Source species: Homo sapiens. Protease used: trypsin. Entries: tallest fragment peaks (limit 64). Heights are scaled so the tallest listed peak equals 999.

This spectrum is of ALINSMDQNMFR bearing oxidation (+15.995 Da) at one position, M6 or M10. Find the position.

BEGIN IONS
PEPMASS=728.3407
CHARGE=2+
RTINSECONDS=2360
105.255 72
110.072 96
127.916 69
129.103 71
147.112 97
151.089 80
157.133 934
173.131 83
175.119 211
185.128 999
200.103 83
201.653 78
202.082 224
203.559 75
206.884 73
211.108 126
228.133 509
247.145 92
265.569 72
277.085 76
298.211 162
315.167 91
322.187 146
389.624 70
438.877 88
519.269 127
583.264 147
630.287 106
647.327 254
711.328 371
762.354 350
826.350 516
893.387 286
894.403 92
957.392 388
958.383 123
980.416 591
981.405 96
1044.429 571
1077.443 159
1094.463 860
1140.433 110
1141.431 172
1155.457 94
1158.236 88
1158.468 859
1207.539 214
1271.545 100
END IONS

Placement on M10 fits y4 at 583.264, y5 at 711.328 and y6 at 826.350; placement on M6 does not. The modification is on M10: ALINSMDQNM(+15.99)FR.

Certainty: 99%
Ion assignments:
- b2, 185.13
- a2, 157.13
- y9-CH4SO, 1094.46
- y9, 1158.47
- y8, 1044.43
- y6, 826.35
- IN internal, 228.13
- y7, 957.39
- y5, 711.33
- y6-CH4SO, 762.35
- y7-CH4SO, 893.39
- y5-CH4SO, 647.33
- NS internal, 202.08
- y1, 175.12
- y9-NH3, 1141.43
- b3, 298.21
- y4, 583.26
- y2, 322.19
- y4-CH4SO, 519.27
- y10, 1271.55
- INS internal, 315.17